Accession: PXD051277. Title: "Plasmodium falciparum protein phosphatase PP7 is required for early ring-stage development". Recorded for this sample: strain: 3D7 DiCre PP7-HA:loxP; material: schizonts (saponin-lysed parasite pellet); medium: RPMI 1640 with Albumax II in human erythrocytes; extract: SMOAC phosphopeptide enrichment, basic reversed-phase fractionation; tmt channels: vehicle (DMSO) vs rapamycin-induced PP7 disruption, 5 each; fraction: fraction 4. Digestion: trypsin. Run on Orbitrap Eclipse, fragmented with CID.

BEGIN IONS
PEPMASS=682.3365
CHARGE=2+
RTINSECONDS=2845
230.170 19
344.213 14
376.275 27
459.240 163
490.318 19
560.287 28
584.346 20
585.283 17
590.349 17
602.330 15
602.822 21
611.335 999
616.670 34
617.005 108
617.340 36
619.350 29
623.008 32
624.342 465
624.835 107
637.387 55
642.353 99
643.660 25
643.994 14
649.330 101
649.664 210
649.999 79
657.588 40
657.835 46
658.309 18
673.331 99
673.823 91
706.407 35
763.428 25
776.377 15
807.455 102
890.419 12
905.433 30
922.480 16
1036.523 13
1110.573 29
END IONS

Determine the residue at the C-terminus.
The residue is lysine (K).

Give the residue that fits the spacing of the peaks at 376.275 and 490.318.
The gap comes to 114.043. The residue that fits is asparagine (N), residue mass 114.043.

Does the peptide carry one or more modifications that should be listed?
The answer is yes: a TMT 6/10/11-plex tag on the N-terminus, phosphorylation on S4 and a TMT 6/10/11-plex tag on K7.

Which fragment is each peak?
459.240: b2
807.455: y5-H3PO4
673.331: precursor-H2O^2
673.823: precursor-NH3^2
637.387: y3
706.407: y4-H3PO4
905.433: y5
560.287: b3
376.275: y1
490.318: y2
230.170: intact tag
922.480: y6-H3PO4
776.377: b5-H3PO4
344.213: b1
890.419: b6-H3PO4

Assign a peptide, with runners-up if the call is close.
(+229.16)-NDTS(+79.97)FNK(+229.16) [firm, 99%]

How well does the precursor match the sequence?
The deviation from the calculated m/z of 682.3366 is -0.1 ppm.